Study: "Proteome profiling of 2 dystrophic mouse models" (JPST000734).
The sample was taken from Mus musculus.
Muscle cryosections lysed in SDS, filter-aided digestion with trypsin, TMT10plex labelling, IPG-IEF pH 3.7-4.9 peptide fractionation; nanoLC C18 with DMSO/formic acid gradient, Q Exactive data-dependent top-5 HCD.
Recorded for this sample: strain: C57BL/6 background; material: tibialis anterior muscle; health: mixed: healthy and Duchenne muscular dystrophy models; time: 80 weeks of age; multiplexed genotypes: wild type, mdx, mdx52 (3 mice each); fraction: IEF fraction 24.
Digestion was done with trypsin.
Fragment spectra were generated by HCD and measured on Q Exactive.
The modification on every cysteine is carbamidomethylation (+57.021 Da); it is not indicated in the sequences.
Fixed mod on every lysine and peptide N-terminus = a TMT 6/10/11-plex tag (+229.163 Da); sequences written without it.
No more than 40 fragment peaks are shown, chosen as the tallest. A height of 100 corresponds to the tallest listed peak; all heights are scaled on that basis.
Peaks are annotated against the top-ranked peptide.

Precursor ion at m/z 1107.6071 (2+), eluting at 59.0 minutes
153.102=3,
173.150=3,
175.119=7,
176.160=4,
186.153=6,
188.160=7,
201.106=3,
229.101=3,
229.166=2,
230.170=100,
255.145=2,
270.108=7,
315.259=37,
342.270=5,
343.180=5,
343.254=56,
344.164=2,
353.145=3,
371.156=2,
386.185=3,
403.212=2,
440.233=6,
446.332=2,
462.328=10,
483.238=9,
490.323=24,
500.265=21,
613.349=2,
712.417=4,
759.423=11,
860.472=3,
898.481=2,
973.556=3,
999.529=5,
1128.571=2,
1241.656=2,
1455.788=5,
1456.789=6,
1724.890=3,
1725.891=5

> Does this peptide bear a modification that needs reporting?
No, nothing to report.

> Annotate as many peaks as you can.
175.119 = y1 | 201.106 = int. PM-CO | 229.101 = int. PM | 230.170 = whole tag | 270.108 = int. PGD | 315.259 = a1 | 343.254 = b1 | 371.156 = int. PGDT | 386.185 = y3-NH3 | 403.212 = y3 | 462.328 = a2 | 483.238 = y4-NH3 | 490.323 = b2 | 500.265 = y4 | 613.349 = y5 | 712.417 = y6 | 759.423 = b5 | 860.472 = b6 | 898.481 = y8 | 973.556 = b7 | 999.529 = y9 | 1128.571 = y10 | 1241.656 = y11 | 1455.788 = y13 | 1456.789 = y13 13C | 1724.890 = y16 | 1725.891 = y16 13C

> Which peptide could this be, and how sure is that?
IFPGDTILETGEVIPPMR (99%)

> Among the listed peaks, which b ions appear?
b1, b2, b5, b6 and b7.